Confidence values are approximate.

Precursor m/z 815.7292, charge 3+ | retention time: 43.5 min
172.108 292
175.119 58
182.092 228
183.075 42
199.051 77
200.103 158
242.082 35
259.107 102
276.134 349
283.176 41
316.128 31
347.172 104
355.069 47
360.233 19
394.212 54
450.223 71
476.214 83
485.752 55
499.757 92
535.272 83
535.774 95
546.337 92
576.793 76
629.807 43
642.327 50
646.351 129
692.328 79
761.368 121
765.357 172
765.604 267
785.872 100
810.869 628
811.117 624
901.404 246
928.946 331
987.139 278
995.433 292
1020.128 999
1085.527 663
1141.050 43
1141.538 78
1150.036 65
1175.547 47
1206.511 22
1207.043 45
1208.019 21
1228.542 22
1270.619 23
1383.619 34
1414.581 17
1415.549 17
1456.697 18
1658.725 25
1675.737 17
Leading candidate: FQAEIPDRLAEGESDNRNQQK
Estimated probability: 0.90
Modifications: none
Calculated mass: 2444.1680 Da
Error: -0.9 ppm
Intensity explained: 23%
Backbone bonds with an ion: 8 of 20
Protein match: Metastasis-associated protein MTA2 (Mta2, Q9R190)
Residues: 153-173
Taxon: Mus musculus
Fragment matches:
259.107,b2-NH3
276.134,b2
347.172,b3
394.212,y6²⁺
476.214,b4
928.946,y16²⁺
1085.527,y19²⁺
1150.036,b20²⁺
1175.547,y10
1456.697,b13

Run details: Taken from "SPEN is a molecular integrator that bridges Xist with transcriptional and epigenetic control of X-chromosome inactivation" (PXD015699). Species: Mus musculus. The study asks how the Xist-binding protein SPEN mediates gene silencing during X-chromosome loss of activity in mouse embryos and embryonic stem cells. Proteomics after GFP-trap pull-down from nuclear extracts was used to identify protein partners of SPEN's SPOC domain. Conditions of this sample: material: nuclear extract; extract: GFP-trap immunoprecipitate. Proteins were subjected to digestion with trypsin. Mass spectrometer Q Exactive HF-X, fragmentation HCD.